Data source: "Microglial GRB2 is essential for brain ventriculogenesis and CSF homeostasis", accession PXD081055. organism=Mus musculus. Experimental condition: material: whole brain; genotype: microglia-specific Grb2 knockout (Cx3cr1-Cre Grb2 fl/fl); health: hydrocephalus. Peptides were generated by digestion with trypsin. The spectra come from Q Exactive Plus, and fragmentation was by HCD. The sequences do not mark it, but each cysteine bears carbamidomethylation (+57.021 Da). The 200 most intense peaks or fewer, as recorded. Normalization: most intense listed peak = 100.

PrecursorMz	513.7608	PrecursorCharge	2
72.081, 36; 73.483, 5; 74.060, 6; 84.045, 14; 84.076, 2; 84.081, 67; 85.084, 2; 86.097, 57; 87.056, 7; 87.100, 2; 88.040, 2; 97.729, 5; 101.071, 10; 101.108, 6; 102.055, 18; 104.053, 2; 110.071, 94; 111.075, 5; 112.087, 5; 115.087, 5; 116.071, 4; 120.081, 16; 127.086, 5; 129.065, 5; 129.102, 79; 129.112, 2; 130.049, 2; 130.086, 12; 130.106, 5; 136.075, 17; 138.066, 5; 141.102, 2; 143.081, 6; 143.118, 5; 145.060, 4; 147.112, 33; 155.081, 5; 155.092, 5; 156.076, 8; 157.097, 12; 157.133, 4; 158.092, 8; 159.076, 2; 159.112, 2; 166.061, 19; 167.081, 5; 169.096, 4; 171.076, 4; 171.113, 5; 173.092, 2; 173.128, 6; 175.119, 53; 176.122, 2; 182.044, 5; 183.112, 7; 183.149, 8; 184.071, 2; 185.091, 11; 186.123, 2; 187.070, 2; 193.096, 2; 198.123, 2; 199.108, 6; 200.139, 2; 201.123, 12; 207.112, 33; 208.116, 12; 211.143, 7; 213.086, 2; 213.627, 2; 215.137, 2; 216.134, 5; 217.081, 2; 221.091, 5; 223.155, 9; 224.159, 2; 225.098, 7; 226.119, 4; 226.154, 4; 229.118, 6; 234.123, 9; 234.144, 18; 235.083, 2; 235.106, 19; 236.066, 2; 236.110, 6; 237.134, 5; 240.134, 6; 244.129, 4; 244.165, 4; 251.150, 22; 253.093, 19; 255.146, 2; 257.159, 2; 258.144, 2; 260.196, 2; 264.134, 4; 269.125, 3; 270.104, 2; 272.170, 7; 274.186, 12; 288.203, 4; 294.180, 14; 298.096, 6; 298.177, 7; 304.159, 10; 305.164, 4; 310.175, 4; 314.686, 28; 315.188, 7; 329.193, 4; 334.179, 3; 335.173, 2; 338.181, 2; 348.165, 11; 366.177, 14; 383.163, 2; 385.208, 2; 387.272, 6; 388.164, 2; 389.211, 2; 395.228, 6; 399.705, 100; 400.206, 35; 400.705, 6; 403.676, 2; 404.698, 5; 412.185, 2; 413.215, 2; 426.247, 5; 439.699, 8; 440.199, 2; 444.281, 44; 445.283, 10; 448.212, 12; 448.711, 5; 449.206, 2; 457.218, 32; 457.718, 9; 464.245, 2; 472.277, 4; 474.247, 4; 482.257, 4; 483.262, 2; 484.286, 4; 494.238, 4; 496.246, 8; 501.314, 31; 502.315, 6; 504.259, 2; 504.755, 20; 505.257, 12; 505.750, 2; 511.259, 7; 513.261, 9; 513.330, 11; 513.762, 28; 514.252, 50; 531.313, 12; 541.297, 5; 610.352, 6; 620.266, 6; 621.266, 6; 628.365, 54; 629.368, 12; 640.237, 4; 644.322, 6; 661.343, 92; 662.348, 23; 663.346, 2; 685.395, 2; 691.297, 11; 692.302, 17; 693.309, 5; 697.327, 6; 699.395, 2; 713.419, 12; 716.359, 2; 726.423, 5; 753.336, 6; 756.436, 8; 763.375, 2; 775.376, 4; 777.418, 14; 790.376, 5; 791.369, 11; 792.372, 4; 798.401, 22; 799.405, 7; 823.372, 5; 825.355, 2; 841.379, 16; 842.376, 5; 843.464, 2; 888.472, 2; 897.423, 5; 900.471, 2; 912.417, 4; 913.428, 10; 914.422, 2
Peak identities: 175.119 [y1 +R]; 274.186 [y2 +V]; 387.272 [y3 +I]; 501.314 [y4 +N]; 661.343 [y5 +C]; 798.401 [y6 +H]; 399.705 [y6^2]; 913.428 [y7 +D]; 457.218 [y7^2]; 229.118 [b2 +LD]; 366.177 [b3 +H]; 753.336 [b6 +CNI]; 158.092 [y1-17]; 257.159 [y2-17]; 484.286 [y4-17]; 644.322 [y5-17]; 448.212 [y7-18^2]; 348.165 [b3-18]; 201.123 [a2]; 338.181 [a3]; 504.755 [precursor-18^2]; 513.762 [precursor^2]; 225.098 [int. DH-28]; 253.093 [int. DH]; 270.104 [int. HC-28]; 298.096 [int. HC]; 388.164 [int. CNI]; 72.081 [imm(V)]; 86.097 [imm(L/I)]; 87.056 [imm(N)]; 88.040 [imm(D)]; 110.071 [imm(H)]; 112.087 [imm(R-17)]; 129.112 [imm(R)]; 87.100 [imm(L/I)+i]; 111.075 [imm(H)+i]; 176.122 [y1+i]; 400.206 [y6^2+i]; 400.705 [y6^2+2i]; 448.711 [y7-18^2+i]; 457.718 [y7^2+i]; 502.315 [y4+i]; 505.257 [precursor-18^2+i]; 662.348 [y5+i]; 663.346 [y5+2i]; 799.405 [y6+i]
Interpretation: LDHCNIVR
Reliability: 0.99
Molecular formula: C42H71N15O13S
Theoretical neutral mass: 1025.5076 Da
Matched intensity: 41%
Bonds covered: 7 of 7
Likely interfering peptide: KPGNNEGSGAPSPLSK/3 at m/z 513.93, with 147.112 [y1]; 226.154 [b2]; 234.144 [y2]; 444.281 [y4]; 511.259 [b5]; 531.313 [y5]; 628.365 [y6]; 697.327 [b7]; 841.379 [b9]; 900.471 [y10]; 912.417 [b10]